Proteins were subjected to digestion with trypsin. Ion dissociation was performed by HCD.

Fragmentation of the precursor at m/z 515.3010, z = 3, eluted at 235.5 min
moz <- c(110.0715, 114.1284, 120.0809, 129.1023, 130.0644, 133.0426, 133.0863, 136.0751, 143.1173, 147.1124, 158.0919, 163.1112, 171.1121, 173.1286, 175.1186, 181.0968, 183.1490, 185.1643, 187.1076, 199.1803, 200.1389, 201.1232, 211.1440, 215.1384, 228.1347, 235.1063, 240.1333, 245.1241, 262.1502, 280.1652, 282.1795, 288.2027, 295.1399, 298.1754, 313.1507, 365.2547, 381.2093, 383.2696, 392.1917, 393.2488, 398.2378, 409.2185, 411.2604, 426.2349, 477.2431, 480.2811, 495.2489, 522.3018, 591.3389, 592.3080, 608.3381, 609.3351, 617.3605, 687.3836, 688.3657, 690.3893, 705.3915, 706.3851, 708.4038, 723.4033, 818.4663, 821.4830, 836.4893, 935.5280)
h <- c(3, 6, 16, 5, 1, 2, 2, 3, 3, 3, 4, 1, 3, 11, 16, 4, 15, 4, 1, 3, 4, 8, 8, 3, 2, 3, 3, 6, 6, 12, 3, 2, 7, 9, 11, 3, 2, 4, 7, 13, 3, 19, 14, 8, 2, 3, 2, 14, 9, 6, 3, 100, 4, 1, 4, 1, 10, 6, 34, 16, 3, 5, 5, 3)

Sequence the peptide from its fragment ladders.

Converting the precursor at m/z 515.3010 (3+) to neutral mass gives 1542.881 Da.

We read the y series from the C-terminus, starting from water plus a proton (19.018):
y1 175.1186: +156.1008 = R
y2 262.1502: +87.0316 = S
y3 409.2185: +147.0683 = F
y4 522.3018: +113.0833 = L/I
y5 609.3351: +87.0333 = S
y6 708.4038: +99.0687 = V
y7 821.4830: +113.0792 = L/I
y8 935.5280: +114.0450 = N
Step from the last y ion to MH+: 608.36 = a gap (residues unknown)

b fragments, read from the N-terminus, starting with one proton (1.007):
b2 211.1440: +210.1367 = maybe L/I + P; order not shown
b3 298.1754: +87.0314 = S
b4 411.2604: +113.0850 = L/I
b? 723.4033: +312.1429 = a gap (residues unknown)
b? 836.4893: +113.0860 = L/I

From b 411.2604, y 935.5280 and the neutral mass: 198.11 = maybe P + T; order not shown

So far the sequence reads (210.1367 Da)SL(198.11 Da)NLVSLFSR, with masses in place of the unread parts. Mass does not tell L from I, so L stands for either.

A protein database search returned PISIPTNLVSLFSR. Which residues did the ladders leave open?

PI weighs 210.137, for the gap of 210.1367.
PT weighs 198.100, for the gap of 198.11.
The whole peptide comes to 1542.877 Da, against 1542.881 measured.

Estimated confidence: 99%
Assignments: 175.1186 [y1 +R], 262.1502 [y2 +S], 409.2185 [y3 +F], 522.3018 [y4 +L], 609.3351 [y5 +S], 708.4038 [y6 +V], 821.4830 [y7 +L], 935.5280 [y8 +N], 211.1440 [b2 +PI], 298.1754 [b3 +S], 411.2604 [b4 +I], 723.4033 [b7 +PTN], 836.4893 [b8 +L], 158.0919 [y1-NH3], 245.1241 [y2-NH3], 392.1917 [y3-NH3], 592.3080 [y5-NH3], 690.3893 [y6-H2O], 280.1652 [b3-H2O], 393.2488 [b4-H2O], 705.3915 [b7-H2O], 183.1490 [a2], 173.1286 [internal-IS-CO], 187.1076 [internal-VS], 200.1389 [internal-NL-CO], 201.1232 [internal-IS], 228.1347 [internal-NL], 235.1063 [internal-FS], 295.1399 [internal-PTN-H2O], 313.1507 [internal-PTN], 426.2349 [internal-IPTN], 120.0809 [immonium F]